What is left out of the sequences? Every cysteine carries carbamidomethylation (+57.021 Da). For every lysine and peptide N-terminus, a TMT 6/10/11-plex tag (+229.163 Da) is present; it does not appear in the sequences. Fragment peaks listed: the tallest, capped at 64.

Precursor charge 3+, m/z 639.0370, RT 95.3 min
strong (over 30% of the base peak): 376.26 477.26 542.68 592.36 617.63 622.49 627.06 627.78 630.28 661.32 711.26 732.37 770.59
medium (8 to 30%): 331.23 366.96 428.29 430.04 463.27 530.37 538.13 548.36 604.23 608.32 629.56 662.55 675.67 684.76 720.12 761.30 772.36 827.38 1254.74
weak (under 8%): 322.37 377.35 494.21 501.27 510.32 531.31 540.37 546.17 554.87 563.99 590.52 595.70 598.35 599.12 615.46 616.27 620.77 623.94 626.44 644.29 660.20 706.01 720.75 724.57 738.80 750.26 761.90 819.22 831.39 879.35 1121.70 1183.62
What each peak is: 331.23 y4^2, 366.96 y5^2, 376.26 y1, 377.35 y1 iso1, 428.29 b2, 463.27 y2, 542.68 b8^2, 592.36 b9^2, 622.49 b4, 627.78 b10^2, 644.29 y4-17, 661.32 y4, 732.37 y5, 761.30 b13-18^2, 770.59 b13^2, 831.39 y6, 1183.62 b9, 1254.74 b10
Suggested sequence: VVPPPSDYVAPTSK, 99%
From protein: Centriolar and ciliogenesis-associated protein HYLS1 C-terminal domain-containing protein (PAPYR_2612, A0ABQ8UUV1); Species: Paratrimastix pyriformis; Precursor neutral mass: 1914.089 Da

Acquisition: The sample analysed here came from Paratrimastix pyriformis. Sample conditions: material: cells; tmt channels: differential centrifugation subcellular fractions (LOPIT). Peptides were generated by digestion with trypsin. MS instrument: Orbitrap Fusion | fragmentation: CID. Fragment tolerance: 0.5 m/z.